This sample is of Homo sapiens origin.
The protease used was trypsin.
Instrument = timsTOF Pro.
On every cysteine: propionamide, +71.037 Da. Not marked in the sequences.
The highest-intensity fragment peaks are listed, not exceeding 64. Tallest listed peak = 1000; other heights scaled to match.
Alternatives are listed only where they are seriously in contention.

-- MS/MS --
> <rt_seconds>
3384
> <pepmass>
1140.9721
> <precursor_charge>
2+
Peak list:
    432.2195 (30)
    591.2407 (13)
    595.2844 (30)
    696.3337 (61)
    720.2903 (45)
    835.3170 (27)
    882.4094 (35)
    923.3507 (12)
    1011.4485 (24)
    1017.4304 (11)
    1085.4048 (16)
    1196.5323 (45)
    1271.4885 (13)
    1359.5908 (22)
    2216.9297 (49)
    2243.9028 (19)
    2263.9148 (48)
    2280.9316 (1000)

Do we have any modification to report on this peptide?
Yes. What should be reported: oxidation on M2.

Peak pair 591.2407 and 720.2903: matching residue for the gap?
They sit 129.0496 apart, and that matches glutamate (E) (residue mass 129.0426).

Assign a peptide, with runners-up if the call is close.
TM[Oxidation]NDLEDSYGQEWTYEQR
P(correct): 0.99
Other contenders: none found

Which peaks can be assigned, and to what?
  432.2195 y3
  591.2407 b5
  595.2844 y4
  696.3337 y5
  720.2903 b6
  835.3170 b7
  882.4094 y6
  1011.4485 y7
  1085.4048 b9
  1196.5323 y9
  1359.5908 y10
  2280.9316 parent

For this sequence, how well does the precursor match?
The mass error is +0.9 ppm, as the calculated m/z is 1140.9711.

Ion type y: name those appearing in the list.
y3, y4, y5, y6, y7, y9 and y10.